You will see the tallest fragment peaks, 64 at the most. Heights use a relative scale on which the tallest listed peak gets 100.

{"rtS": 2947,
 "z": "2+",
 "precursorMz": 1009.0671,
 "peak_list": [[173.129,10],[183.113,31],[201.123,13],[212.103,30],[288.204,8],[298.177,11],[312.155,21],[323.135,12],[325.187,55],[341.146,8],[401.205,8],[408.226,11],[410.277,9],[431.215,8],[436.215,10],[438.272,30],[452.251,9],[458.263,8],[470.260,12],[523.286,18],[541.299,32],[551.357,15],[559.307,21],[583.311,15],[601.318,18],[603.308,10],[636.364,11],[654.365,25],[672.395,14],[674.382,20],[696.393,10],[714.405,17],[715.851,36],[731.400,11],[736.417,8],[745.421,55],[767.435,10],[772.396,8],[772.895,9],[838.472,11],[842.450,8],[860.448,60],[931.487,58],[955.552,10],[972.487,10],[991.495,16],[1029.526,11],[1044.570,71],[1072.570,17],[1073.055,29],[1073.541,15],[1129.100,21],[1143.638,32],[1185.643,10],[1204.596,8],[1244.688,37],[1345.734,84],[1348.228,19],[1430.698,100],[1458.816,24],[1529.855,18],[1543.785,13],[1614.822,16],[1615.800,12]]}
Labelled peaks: {"int(TV-CO)": 173.129, "int(TV-H2O)": 183.113, "int(TV)": 201.123, "y2": 288.204, "b3-H2O": 298.177, "b5-H2O": 470.260, "b6-H2O": 541.299, "b6": 559.307, "b7": 672.395, "y6": 674.382, "y7": 745.421, "y8": 860.448, "y9": 931.487, "b10-H2O": 955.552, "y10": 1044.570, "y11": 1143.638, "y12": 1244.688, "y13": 1345.734, "y14": 1458.816, "y15": 1529.855}
Best hit: TTLTAAITTVLAN[+0.9840]AGLSELR - high, 99%
PTMs: deamidation on N13
Formula: C87H153N23O31
Monoisotopic mass: 2016.1103 Da
Precursor mass error: +4.6 ppm
Cleavages seen: 11 of 19
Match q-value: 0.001
Protein: Elongation factor Tu (tuf, F0RA37)
Taxon: Cellulophaga lytica
Neutral mass: 2016.120 Da

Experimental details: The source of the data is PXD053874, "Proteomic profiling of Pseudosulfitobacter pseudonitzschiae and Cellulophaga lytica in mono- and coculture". Organisms in this study: Cellulophaga lytica and Pseudosulfitobacter pseudonitzschiae. Sample details: material: cells from agar colonies; medium: RMAR agar (1.2% agar). Peptides were produced with trypsin as the protease. The instrument in this experiment was Orbitrap Exploris 480; ions were fragmented by HCD.